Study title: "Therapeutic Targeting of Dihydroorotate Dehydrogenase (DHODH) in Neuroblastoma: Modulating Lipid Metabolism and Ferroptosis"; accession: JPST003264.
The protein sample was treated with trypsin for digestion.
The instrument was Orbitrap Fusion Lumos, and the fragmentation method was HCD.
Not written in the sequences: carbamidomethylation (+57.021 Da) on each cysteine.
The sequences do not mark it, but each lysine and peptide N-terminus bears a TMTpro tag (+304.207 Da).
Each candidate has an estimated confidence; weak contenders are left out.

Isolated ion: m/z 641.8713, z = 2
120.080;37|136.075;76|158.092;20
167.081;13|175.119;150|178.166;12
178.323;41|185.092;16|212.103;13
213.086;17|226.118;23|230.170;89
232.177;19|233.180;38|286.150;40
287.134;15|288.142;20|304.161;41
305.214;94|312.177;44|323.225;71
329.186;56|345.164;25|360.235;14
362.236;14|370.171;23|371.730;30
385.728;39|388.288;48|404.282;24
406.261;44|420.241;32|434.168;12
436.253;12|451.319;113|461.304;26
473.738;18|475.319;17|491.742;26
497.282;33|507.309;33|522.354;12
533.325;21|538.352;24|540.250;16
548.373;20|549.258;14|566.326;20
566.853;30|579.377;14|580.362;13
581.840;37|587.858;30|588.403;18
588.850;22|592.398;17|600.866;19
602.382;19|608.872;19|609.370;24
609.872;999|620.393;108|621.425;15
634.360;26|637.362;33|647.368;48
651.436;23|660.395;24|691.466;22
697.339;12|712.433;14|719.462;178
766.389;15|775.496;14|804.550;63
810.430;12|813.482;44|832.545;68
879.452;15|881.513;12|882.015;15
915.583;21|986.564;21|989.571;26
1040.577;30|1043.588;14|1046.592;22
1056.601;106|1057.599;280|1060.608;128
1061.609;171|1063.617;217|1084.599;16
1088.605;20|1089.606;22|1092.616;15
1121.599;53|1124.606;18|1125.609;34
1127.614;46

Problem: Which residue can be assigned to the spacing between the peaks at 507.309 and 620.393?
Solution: The step is 113.084; leucine or isoleucine (L/I) has residue mass 113.084 and matches it.

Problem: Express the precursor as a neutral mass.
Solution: Computed: 1281.728 Da. Method: (m/z − 1.00728) × 2.

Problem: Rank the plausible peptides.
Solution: TTLVIM[+15.9949]ER, probability 0.99

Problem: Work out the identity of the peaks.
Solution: y1 (175.119) | y2 (304.161) | b1 (406.261) | b2 (507.309) | b3 (620.393) | b4 (719.462) | b5 (832.545) | y1-NH3 (158.092) | y2-H2O (286.150) | y2-NH3 (287.134) | y3-NH3 (434.168) | y6-CH4SO (712.433) | y7-CH4SO (813.482) | b3-H2O (602.382) | b6-CH4SO (915.583) | a3 (592.398) | a4 (691.466) | a5 (804.550) | p-CH4SO^2 (609.872) | whole tag (305.214)

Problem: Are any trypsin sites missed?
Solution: No, none.

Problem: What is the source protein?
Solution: Importin subunit beta-1 (KPNB1, Q14974), residues 550 to 557.

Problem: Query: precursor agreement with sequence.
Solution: The m/z calculates to 641.8716, so the error is -0.5 ppm.

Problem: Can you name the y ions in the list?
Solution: y1 and y2.